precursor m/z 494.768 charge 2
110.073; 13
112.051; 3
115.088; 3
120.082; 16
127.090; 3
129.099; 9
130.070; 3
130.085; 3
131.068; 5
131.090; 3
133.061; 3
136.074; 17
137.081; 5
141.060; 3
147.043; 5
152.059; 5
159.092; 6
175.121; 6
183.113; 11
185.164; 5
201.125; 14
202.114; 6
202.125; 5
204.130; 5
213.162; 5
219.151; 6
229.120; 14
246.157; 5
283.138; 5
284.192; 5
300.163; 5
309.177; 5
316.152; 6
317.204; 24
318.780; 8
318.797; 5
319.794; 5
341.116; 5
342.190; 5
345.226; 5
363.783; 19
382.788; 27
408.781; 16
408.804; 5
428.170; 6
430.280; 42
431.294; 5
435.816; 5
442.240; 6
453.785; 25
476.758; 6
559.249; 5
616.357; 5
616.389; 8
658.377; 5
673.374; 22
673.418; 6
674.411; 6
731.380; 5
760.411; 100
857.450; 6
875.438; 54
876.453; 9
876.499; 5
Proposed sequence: LDSGWLAAR
Est. probability: 99%
Mods: none
Calculated mass: 987.5138 Da
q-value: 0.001
Stretches of unproven order: L6-A7
Fragment assignments: imm W 159.092 | y1 175.121 | a2 201.125 | b2 229.120 | y2 246.157 | y3-NH3 300.163 | b3 316.152 | y4 430.280 | b5 559.249 | y5 616.357 | y6 673.374 | y7 760.411 | y8 875.438

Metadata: Species of origin: Cannabis sativa. Recorded for this sample: material: hypocotyl; treatment: cadmium + silicon. Enzymatic digestion was performed using trypsin. Setup: TripleTOF 6600, CID.